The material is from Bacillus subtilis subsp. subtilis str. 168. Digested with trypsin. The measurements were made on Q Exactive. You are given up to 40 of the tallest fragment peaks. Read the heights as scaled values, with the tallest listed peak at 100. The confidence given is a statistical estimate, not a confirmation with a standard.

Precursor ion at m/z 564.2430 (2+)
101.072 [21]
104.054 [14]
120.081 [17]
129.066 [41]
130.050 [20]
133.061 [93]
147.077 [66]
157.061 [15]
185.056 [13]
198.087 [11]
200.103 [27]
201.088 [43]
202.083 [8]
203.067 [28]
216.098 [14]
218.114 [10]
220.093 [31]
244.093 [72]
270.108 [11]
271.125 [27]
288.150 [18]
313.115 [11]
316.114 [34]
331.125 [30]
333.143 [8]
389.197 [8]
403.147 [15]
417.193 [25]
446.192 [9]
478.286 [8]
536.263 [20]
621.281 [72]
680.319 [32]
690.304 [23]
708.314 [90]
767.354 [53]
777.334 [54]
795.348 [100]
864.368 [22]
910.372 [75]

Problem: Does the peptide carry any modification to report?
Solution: Yes; deamidation on N8.

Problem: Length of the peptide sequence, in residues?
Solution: 10 residues long.

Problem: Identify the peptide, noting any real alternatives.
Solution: MREFGSSN[Deamidated]QA
P(correct): 99%

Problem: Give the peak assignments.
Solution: b7 at 795.348, b6 at 708.314, b8 at 910.372, internal N[Deamidated]Q at 244.093, b5 at 621.281, b7-H2O at 777.334, a7 at 767.354, y2-NH3 at 201.088, y3-NH3 at 316.114, a6 at 680.319, internal SN[Deamidated]Q at 331.125, internal SN[Deamidated] at 203.067, b2-NH3 at 271.125, y2-H2O at 200.103, b3 at 417.193, b6-H2O at 690.304, imm Q at 101.072, b2 at 288.150, imm F at 120.081, y4-NH3 at 403.147, internal N[Deamidated]Q-CO at 216.098, imm M at 104.054, internal SN[Deamidated]-H2O at 185.056, internal SN[Deamidated]Q-H2O at 313.115, y2 at 218.114, y3 at 333.143, a3 at 389.197

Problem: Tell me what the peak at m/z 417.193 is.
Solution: That's b3 at m/z 417.193, in other words the first 3 residues (MRE), charge 1+.